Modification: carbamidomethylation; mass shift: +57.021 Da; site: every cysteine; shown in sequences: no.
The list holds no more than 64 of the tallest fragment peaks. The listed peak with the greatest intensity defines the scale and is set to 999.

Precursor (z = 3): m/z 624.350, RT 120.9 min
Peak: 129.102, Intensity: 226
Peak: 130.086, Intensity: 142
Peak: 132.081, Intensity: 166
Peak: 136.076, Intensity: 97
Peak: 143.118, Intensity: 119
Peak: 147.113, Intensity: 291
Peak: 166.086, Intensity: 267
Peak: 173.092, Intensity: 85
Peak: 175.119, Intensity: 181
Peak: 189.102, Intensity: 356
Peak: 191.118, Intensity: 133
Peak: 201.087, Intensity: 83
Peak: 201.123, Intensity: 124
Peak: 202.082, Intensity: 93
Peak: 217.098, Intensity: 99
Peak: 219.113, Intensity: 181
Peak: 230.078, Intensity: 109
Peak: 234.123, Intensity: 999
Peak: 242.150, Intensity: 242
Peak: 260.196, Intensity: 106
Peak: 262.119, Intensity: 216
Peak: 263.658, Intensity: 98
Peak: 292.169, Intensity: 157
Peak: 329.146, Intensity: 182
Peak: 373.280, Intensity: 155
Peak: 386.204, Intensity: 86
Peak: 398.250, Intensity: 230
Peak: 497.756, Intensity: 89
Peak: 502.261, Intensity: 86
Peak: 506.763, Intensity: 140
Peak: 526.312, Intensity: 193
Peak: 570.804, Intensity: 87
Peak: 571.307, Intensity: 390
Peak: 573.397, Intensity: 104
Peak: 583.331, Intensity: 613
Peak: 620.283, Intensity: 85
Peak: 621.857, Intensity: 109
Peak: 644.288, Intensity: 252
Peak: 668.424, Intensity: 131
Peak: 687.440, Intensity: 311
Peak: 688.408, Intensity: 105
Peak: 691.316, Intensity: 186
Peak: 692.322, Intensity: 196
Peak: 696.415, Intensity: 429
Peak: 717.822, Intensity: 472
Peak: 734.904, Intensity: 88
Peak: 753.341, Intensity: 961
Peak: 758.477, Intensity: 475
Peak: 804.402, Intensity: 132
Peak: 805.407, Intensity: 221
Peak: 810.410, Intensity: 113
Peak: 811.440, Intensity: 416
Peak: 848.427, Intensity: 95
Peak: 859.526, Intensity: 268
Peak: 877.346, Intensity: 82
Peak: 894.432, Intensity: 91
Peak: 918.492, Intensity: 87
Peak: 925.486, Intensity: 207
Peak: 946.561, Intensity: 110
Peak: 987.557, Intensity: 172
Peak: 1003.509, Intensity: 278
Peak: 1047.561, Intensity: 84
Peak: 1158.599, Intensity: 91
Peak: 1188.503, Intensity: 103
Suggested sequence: RLQQGIDNSTANSILIK
Est. probability: 99%
Chemical formula: C79H139N25O27
Bond coverage: 13 of 16
Precursor neutral mass: 1870.028 Da
Assigned peaks:
y(1)-H2O	129.102
y(1)-NH3	130.086
y(1)	147.113
b(3)-NH3++	191.118
y(2)	260.196
b(4)++	263.658
b(5)++	292.169
y(3)	373.280
internal-ANSI	386.204
b(3)	398.250
b(9)-H2O++	497.756
b(9)++	506.763
b(4)	526.312
y(5)	573.397
b(5)	583.331
a(6)	668.424
y(6)	687.440
b(6)	696.415
y(7)	758.477
b(7)	811.440
y(8)	859.526
b(8)	925.486
y(9)	946.561
y(11)-NH3	1158.599

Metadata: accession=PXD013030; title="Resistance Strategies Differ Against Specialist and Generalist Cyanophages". Sample details: organism: Synechococcus; treatment: cyanophage infection. Enzymatic digestion was performed using trypsin. Instrument = Q Exactive; fragmentation = HCD.